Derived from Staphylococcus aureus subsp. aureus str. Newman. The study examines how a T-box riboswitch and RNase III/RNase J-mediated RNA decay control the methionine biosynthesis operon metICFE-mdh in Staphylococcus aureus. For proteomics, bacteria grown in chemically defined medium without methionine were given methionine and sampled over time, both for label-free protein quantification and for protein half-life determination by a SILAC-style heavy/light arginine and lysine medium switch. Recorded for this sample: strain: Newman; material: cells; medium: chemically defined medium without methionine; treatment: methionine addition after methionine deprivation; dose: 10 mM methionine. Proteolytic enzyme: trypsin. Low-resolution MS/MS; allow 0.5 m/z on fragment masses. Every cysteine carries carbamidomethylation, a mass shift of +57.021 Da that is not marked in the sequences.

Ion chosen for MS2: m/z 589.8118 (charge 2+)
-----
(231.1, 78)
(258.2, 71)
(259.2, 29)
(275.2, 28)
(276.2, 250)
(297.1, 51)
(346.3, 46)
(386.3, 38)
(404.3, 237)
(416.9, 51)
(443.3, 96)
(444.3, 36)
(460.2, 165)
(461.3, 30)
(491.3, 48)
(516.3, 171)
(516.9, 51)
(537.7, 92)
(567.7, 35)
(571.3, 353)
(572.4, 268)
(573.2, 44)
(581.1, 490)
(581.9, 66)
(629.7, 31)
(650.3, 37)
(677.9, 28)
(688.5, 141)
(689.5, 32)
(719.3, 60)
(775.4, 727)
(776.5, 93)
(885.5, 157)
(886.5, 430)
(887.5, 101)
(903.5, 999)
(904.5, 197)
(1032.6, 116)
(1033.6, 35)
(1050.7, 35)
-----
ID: FKQSVENAQK (confidence 99%)
PTMs: none
Chemical formula: C51H83N15O17
Monoisotopic mass: 1177.6091 Da
Mass error: -0.1 ppm
Explained intensity: 82%
Source protein: cysteine-S-conjugate beta-lyase (NWMN_0350, A0A0H3K6W7)
Protein positions: 250-259
Measured neutral mass: 1177.609 Da
Marked peaks:
- 275.2: y2 +QK
- 346.3: y3 +A
- 460.2: y4 +N
- 688.5: y6 +VE
- 775.4: y7 +S
- 903.5: y8 +Q
- 516.3: y9^2+ +K
- 276.2: b2 +FK
- 404.3: b3 +Q
- 491.3: b4 +S
- 719.3: b6 +VE
- 904.5: b8 +NA
- 1032.6: b9 +Q
- 571.3: y5-H2O
- 885.5: y8-H2O
- 386.3: b3-H2O
- 443.3: y4-NH3 or y8-H2O^2+
- 886.5: b8-H2O or y8-NH3
- 581.1: precursor-H2O^2+
- 461.3: y4 M+1
- 689.5: y6 M+1
- 776.5: y7 M+1
- 1033.6: b9 M+1